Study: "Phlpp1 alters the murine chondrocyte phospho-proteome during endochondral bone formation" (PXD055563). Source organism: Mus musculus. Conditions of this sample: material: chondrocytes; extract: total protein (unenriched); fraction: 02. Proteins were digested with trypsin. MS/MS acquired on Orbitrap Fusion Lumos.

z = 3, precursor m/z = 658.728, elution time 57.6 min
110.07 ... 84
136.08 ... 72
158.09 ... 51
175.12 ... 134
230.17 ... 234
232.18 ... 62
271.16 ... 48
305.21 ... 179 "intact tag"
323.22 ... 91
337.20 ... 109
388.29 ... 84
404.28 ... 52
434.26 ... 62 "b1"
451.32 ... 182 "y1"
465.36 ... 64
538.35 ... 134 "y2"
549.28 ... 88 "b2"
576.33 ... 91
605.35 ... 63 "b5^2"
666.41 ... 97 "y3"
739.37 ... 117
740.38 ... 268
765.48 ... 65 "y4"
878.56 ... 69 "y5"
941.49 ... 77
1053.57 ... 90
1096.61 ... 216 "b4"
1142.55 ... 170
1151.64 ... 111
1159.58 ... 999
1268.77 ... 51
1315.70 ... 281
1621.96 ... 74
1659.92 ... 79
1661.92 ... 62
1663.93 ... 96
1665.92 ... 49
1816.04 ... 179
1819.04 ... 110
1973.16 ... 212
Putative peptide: [+304.2071]-EDK[+304.2071]DLVQSK[+304.2071], almost certain
Backbone bonds with an ion: 7 of 8 | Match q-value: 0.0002 | Taxon: Mus musculus | Observed mass: 1973.162 Da | Stretches of unproven order: K3-D4